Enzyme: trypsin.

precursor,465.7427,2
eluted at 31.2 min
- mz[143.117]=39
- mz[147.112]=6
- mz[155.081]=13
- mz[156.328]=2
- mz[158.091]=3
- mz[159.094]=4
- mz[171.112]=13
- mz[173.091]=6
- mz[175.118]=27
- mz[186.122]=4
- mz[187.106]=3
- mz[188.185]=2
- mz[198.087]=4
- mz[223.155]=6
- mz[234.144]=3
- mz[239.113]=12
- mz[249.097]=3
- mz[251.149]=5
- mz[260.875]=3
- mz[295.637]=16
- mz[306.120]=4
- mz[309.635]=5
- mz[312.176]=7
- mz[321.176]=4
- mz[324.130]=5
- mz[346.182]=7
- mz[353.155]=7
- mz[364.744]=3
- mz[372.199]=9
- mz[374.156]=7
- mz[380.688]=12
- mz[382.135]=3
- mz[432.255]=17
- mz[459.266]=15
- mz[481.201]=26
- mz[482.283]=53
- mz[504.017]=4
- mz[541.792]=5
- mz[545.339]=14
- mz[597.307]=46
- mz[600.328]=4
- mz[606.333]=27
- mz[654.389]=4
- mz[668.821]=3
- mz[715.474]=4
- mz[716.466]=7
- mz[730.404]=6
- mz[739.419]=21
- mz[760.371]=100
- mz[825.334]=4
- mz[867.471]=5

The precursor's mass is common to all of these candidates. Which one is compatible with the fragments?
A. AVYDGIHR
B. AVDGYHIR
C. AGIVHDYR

(A)
Looking at matched b and y ions, we get 7 for A, 4 for B and 2 for C.

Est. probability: 95%
Ions assigned:
143.117  a(2)
158.091  y(1)-17
171.112  b(2)
175.118  y(1)
223.155  internal IH-28
251.149  internal IH
312.176  y(2)
380.688  y(6)^2+
482.283  y(4)
597.307  y(5)
760.371  y(6)